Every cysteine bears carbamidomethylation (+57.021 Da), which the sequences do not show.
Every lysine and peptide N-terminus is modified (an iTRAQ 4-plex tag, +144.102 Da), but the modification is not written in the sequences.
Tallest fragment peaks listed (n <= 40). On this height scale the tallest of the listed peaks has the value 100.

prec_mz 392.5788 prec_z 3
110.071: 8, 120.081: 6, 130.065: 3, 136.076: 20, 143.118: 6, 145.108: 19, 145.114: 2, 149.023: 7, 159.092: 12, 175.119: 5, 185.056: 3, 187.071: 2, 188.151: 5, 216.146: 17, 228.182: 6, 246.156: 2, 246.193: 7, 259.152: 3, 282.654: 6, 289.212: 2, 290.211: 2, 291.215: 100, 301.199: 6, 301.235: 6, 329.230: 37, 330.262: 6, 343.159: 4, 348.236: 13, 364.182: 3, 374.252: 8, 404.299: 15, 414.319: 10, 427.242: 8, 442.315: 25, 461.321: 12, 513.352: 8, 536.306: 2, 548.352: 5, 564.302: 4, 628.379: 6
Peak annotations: y1 +K = 291.215, y2 +L = 404.299, y3 +G = 461.321, y4 +S = 548.352, b1 +A = 216.146, b2 +L = 329.230, b3 +I = 442.315, b4 +A = 513.352, b5 +D = 628.379, a1 = 188.151, a2 = 301.235, a3 = 414.319, int(AD) = 187.071, whole tag = 145.108
Sequences that fit:
#1 ALIADSGLK 99%
PTMs: only the fixed ones | Chemical formula: C47[13C]6H94N12[15N]2O15 | Calculated monoisotopic mass: 1174.7165 Da | Error: -1.6 ppm | Explained intensity: 63% | Backbone bonds with an ion: 8 of 8 | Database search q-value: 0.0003 | Source protein: Succinate--CoA ligase [ADP-forming] subunit beta, mitochondrial (Sucla2, Q9Z2I9) | Residues: 418-426 | Organism: Mus musculus | Neutral mass: 1174.715 Da

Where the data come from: The sample was obtained from Mus musculus. Sample details: material: sperm; itraq mix: Cmtm4 knockout and wild type. Enzymatic digestion was performed using trypsin. The mass spectrometer was Q Exactive.